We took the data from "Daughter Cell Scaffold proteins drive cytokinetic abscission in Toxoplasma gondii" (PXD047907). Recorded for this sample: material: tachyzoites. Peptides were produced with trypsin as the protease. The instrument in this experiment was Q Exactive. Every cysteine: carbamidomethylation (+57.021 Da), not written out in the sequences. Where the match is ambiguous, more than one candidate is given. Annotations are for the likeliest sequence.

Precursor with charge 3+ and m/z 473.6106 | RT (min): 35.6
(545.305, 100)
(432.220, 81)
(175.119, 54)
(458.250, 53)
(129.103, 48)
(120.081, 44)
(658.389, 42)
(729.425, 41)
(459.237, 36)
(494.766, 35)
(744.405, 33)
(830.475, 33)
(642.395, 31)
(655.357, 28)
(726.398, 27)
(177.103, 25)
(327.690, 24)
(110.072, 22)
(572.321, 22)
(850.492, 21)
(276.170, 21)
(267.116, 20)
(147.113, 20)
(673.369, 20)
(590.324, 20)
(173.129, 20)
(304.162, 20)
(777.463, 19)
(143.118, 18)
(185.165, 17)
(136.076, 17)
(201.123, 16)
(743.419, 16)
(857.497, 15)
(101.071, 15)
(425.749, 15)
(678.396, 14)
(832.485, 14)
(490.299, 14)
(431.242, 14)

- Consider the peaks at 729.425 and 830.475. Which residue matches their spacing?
  Observed difference: 101.050. Matching residue: threonine (T). Residue mass: 101.048.

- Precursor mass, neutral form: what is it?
  Mass (neutral) 1417.810 Da, computed as (m/z − 1.00728) × 3.

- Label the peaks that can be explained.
  a1 (101.071) | imm(H) (110.072) | y1 (175.119) | y2 (304.162) | y3 (432.220) | b4-H2O (458.250) | b4-NH3 (459.237) | y4 (545.305) | b5-NH3 (572.321) | y5 (658.389) | b6-NH3 (673.369) | y6 (729.425) | b7-H2O (743.419) | b7-NH3 (744.405) | y7 (830.475) | b8-NH3 (857.497)

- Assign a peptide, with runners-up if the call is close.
  QPLHLTALLQER, secure, 99%

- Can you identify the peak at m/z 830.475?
  The ion at m/z 830.475 is y7, corresponding to the last 7 residues (TALLQER), charge 1+.

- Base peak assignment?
  Peak m/z 545.305 -> y4: the last 4 residues (LQER), charge 1+.

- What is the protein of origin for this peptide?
  SPOC domain-containing protein (TGGT1_224720, S7WCB9), residues 361 to 372.